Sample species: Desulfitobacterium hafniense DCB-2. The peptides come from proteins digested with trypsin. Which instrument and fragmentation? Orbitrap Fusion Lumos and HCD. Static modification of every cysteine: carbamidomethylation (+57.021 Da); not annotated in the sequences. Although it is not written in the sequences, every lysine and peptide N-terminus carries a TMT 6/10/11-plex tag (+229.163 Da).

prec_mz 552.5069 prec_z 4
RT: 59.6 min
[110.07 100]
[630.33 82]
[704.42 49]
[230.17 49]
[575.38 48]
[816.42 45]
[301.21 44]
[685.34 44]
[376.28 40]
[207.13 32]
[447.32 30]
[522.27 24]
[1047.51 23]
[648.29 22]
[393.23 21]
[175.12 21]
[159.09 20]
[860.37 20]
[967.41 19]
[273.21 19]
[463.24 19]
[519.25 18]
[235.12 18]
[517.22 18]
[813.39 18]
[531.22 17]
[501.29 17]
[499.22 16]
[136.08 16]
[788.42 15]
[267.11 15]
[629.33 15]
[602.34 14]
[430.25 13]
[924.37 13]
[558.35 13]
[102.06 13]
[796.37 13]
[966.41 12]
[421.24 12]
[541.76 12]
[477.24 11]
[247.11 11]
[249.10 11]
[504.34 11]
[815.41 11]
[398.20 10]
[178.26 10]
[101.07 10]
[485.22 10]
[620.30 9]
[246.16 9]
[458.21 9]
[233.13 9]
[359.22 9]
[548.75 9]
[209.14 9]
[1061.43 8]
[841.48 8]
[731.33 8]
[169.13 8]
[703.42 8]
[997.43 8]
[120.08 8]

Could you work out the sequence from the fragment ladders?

Precursor m/z 552.5069, charge 4+, neutral mass 2205.998 Da.

From a start of water plus a proton (19.018), the y ions read from the C-terminal end:
y1 175.12: +156.10 = R
y2 246.16: +71.04 = A
y3 393.23: +147.07 = F
y4 522.27: +129.04 = E
y5 685.34: +163.07 = Y
y6 813.39: +128.05 = Q
y8 1047.51: +234.12 = possibly A + Y, or F + S, or H + P (order not shown)
From: last y ion; to: whole peptide (MH+); difference: 1159.50 = a gap, left open

b ions, from the N-terminus, starting at a proton (1.007):
b1 359.22: +358.21 = E with the terminal +229.16
b2 519.25: +160.03 = C(+57.02)
b3 648.29: +129.04 = E
b5 924.37: +276.08 = possibly E + M(+15.99) (order not shown)
b6 1061.43: +137.06 = H

Across the two ladders, b 1061.43 to the complement of y 1047.51: 99.07 = V

Result: ECE(276.08 Da)HV(234.12 Da)QYEFAR, incomplete where a mass is shown.

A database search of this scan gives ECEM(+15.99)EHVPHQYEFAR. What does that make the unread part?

M(+15.99)E accounts for the 276.08 gap (calc. 276.078).
PH accounts for the 234.12 gap (calc. 234.112).
Peptide mass: 2205.977 Da (calculated).

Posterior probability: 99%
Interpreted peaks:
| m/z | ion |
|---|---|
| 175.12 | y1 +R |
| 246.16 | y2 +A |
| 393.23 | y3 +F |
| 522.27 | y4 +E |
| 685.34 | y5 +Y |
| 813.39 | y6 +Q |
| 1047.51 | y8 +PH |
| 359.22 | b1 +E |
| 519.25 | b2 +C |
| 648.29 | b3 +E |
| 924.37 | b5 +M(+15.99)E |
| 1061.43 | b6 +H |
| 531.22 | b6(2+) |
| 796.37 | y6-NH3 |
| 398.20 | y6-H2O(2+) |
| 731.33 | b4-CH4SO |
| 860.37 | b5-CH4SO |
| 997.43 | b6-CH4SO |
| 620.30 | a3 |
| 101.07 | Q immonium |
| 102.06 | E immonium |
| 110.07 | H immonium |
| 120.08 | F immonium |
| 136.08 | Y immonium |
| 230.17 | intact tag |